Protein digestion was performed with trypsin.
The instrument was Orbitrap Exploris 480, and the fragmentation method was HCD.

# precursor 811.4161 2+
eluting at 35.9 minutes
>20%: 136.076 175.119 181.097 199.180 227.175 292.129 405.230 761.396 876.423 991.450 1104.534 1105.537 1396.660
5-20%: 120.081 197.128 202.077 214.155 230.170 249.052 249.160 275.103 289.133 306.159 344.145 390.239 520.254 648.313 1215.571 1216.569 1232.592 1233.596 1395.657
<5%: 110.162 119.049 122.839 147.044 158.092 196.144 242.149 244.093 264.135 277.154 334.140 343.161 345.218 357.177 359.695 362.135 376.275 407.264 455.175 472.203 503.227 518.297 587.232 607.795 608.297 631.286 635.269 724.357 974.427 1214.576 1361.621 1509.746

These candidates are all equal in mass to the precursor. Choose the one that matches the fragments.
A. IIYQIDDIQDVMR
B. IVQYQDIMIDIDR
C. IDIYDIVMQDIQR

Final answer: A, IIYQIDDIQDVMR.

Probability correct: 0.99
Assignments: Imm-Y (136.076) | y1-NH3 (158.092) | y1 (175.119) | a2 (199.180) | int(QI-CO) (214.155) | b2 (227.175) | int(QI) (242.149) | int(QD) (244.093) | int(IY-CO) (249.160) | int(YQ-CO) (264.135) | int(IY) (277.154) | y2-NH3 (289.133) | int(YQ) (292.129) | y2 (306.159) | int(QDV) (343.161) | int(IDD) (344.145) | int(QID) (357.177) | b3 (390.239) | y3 (405.230) | int(QIDD) (472.203) | y4-NH3 (503.227) | b4 (518.297) | y4 (520.254) | y10-H2O++ (607.795) | y10-H2O++ isotope (608.297) | y5-NH3 (631.286) | y5 (648.313) | y6 (761.396) | y7 (876.423) | y8-NH3 (974.427) | y8 (991.450) | y9 (1104.534) | y9 isotope (1105.537) | y10-H2O (1214.576) | y10-NH3 (1215.571) | y10-NH3 isotope (1216.569) | y10 (1232.592) | y11 (1395.657)